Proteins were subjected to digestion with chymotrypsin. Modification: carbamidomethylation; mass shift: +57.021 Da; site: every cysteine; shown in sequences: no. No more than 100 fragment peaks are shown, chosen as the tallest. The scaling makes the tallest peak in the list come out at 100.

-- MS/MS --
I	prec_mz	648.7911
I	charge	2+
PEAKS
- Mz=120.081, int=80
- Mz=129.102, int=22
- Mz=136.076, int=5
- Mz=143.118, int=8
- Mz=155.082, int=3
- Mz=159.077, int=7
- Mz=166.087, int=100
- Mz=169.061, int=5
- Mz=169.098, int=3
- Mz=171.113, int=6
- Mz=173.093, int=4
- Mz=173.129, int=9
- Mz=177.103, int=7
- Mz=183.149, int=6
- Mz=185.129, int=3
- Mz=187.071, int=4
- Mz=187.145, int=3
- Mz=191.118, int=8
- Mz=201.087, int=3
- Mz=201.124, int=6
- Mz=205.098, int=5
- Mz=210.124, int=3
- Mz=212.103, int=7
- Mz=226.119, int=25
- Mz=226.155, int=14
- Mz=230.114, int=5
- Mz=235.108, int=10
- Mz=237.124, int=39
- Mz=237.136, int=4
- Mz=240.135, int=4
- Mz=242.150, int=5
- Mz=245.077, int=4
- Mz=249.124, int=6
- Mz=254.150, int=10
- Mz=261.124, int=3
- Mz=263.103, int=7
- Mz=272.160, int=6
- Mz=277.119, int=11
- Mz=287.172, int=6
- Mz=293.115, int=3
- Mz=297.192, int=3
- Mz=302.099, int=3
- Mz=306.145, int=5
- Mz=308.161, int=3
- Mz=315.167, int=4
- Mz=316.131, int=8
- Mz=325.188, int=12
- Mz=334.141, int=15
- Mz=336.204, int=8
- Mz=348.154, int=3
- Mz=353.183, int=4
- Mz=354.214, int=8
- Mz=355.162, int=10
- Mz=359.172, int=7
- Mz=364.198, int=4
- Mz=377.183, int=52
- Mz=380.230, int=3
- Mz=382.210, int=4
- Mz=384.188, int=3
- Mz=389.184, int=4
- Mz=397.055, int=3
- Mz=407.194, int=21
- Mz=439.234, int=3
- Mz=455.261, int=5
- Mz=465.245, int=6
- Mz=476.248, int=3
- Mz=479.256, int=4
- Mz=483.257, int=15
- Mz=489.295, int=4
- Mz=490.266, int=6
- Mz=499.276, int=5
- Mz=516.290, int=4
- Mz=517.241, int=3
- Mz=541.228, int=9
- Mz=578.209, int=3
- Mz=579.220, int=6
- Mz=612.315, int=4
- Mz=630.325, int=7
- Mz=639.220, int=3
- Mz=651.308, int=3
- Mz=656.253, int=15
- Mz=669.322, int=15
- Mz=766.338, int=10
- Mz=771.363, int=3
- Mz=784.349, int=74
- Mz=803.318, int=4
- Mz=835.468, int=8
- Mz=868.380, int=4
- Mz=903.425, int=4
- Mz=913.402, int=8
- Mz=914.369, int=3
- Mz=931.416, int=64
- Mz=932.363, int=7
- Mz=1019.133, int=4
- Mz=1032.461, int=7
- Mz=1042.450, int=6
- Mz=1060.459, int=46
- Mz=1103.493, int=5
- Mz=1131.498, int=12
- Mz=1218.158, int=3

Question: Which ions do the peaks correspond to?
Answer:
- y(1), 166.087
- y(2), 237.124
- b(2), 226.155
- b(3), 354.214
- b(4), 483.257
- b(6), 669.322
- b(7), 784.349
- b(8), 931.416
- b(9), 1060.459
- b(10), 1131.498
- y(3)-H2O, 348.154
- b(3)-H2O, 336.204
- b(4)-H2O, 465.245
- b(6)-H2O, 651.308
- b(7)-H2O, 766.338
- b(8)-H2O, 913.402
- b(9)-H2O, 1042.450
- a(4), 455.261
- a(8), 903.425
- a(9), 1032.461
- internal-EG-CO, 159.077
- internal-EG-H2O, 169.061
- internal-EA-CO, 173.093
- internal-EG, 187.071
- internal-EA, 201.087
- internal-PQ, 226.119
- internal-DF-CO, 235.108
- internal-ED, 245.077
- internal-FE-CO, 249.124
- internal-DF, 263.103
- internal-FE, 277.119
- internal-GED, 302.099
- internal-PQE, 355.162
- internal-PQEGE, 541.228
- internal-PQEGED, 656.253
- imm F, 120.081

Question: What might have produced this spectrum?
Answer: KPQEGEDFEAF
Est. probability: 0.99

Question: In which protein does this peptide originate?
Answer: Protein disulfide-isomerase 1 (pdi-1, Q17967), residues 328 to 338.

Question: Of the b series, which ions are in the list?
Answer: b2, b3, b4, b6, b7, b8, b9 and b10.

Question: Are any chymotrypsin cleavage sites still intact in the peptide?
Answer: 1, on the C-terminal side of F8.